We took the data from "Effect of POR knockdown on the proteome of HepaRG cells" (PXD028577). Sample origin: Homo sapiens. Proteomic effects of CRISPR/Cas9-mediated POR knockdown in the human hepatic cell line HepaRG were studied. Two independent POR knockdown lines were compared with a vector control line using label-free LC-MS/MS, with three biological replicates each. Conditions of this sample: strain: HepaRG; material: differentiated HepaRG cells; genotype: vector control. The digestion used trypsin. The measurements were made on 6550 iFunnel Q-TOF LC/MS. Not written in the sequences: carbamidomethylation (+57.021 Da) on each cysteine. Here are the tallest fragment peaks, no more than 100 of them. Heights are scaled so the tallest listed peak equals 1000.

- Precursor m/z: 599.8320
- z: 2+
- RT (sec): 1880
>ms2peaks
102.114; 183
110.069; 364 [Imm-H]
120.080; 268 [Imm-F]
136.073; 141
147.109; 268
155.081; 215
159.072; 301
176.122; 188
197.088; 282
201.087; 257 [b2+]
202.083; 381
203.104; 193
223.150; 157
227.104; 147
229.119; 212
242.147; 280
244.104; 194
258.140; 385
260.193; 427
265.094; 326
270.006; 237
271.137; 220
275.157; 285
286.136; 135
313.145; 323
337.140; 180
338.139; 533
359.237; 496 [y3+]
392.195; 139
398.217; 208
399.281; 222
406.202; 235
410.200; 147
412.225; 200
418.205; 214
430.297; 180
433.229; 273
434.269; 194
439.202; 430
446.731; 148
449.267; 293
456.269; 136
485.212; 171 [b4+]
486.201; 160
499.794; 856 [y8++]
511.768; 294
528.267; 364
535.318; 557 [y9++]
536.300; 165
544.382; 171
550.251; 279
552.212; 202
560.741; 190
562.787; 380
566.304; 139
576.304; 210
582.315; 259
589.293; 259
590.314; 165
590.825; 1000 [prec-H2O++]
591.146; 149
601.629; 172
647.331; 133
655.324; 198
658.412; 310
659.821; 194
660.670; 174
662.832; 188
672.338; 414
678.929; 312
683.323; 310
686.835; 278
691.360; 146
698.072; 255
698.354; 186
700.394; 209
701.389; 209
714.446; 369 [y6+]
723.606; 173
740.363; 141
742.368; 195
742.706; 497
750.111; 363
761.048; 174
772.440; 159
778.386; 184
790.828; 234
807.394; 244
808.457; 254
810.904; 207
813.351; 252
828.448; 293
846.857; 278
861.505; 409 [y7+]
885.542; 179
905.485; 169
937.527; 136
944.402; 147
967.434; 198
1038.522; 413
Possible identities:
- EAHFLLEALR - 98%
Explained intensity: 18%
Bonds covered: 5 of 9
Protein match: Cytochrome P450 2E1 (CYP2E1, P05181)
Location: 150-159
Organism: Homo sapiens
Precursor neutral mass: 1197.649 Da
Order taken from the database: L5-E7, A8-R10